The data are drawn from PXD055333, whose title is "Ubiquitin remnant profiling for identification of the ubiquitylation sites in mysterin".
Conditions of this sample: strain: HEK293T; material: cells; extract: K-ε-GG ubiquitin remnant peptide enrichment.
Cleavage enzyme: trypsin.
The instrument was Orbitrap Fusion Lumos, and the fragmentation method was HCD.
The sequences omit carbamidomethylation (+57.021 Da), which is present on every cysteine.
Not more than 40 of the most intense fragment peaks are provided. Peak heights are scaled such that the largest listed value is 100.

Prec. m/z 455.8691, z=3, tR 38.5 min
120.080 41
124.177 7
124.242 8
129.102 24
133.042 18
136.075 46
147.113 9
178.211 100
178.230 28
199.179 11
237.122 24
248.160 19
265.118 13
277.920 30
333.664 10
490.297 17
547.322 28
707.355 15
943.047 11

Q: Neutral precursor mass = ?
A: 1364.585 Da, which is the difference m/z − 1.00728 multiplied by 3.

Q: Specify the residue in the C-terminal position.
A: K, lysine.

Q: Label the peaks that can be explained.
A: imm F = 120.080, y1-H2O = 129.102, imm C(cam) = 133.042, imm Y = 136.075, y1 = 147.113, a2 = 237.122, y2 = 248.160, b2 = 265.118, y3 = 490.297, y4 = 547.322, y5 = 707.355

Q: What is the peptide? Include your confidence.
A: YTCSFCGK[+114.0429]TK
Conf.: confident
Other possibilities: none

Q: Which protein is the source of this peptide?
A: Large ribosomal subunit protein eL43 (RPL37A, P61513), residues 37 to 46 (other genes whose proteins hold it: 1).

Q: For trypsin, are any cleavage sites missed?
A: No.

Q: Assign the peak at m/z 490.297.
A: At m/z 490.297 the ion is y3, which denotes the last 3 residues (KTK), charge 1+.